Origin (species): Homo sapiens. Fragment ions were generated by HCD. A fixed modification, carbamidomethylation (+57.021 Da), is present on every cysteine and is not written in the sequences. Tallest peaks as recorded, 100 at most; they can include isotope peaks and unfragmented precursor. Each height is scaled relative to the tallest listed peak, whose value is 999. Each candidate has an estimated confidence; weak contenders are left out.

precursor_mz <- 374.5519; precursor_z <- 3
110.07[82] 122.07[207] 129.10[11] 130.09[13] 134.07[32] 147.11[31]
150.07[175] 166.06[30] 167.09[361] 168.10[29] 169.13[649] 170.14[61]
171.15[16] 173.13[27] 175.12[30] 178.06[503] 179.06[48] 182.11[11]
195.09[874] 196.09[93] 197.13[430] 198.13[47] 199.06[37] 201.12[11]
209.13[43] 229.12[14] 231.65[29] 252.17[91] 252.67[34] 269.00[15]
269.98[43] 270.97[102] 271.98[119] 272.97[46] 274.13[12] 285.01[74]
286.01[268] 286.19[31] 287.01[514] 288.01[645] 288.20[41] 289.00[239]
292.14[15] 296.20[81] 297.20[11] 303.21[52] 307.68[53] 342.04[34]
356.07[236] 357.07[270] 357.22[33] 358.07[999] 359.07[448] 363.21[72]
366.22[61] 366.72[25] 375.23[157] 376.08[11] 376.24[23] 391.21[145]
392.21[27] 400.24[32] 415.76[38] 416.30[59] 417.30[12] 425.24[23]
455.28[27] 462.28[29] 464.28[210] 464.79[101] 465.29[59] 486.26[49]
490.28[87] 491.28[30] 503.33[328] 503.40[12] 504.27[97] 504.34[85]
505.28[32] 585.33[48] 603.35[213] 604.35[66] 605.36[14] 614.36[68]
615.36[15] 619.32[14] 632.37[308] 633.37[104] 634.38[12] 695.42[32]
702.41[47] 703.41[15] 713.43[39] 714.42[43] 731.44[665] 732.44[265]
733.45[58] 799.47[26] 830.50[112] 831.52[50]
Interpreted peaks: 147.11 is y1 +K, 303.21 is y2 +R, 416.30 is y3 +L, 503.33 is y4 +S, 252.17 is y4^2, 632.37 is y5 +E, 731.44 is y6 +V, 366.22 is y6^2, 830.50 is y7 +V, 415.76 is y7^2, 464.28 is y8^2 +P, 195.09 is b2 +GH, 292.14 is b3 +P, 391.21 is b4 +V, 490.28 is b5 +V, 619.32 is b6 +E, 129.10 is y1-H2O, 130.09 is y1-NH3, 286.19 is y2-NH3, 614.36 is y5-H2O, 307.68 is y5-H2O^2, 713.43 is y6-H2O, 455.28 is y8-H2O^2, 274.13 is b3-H2O, 167.09 is a2, 363.21 is a4, 462.28 is a5, 296.20 is int PVV, 357.22 is int SLR, 425.24 is int PVVE, 110.07 is imm. H, 168.10 is a2 isotope, 196.09 is b2 isotope, 252.67 is y4^2 isotope, 297.20 is int PVV isotope, 366.72 is y6^2 isotope, 392.21 is b4 isotope, 464.79 is y8^2 isotope, 465.29 is y8^2 2nd isotope, 491.28 is b5 isotope, 615.36 is y5-H2O isotope, 633.37 is y5 isotope, 634.38 is y5 2nd isotope, 732.44 is y6 isotope, 733.45 is y6 2nd isotope
Proposed peptides:
#1 GHPVVESLRK (very high, 99%)
Elemental formula: C49H84N16O14 | Explained intensity: 39%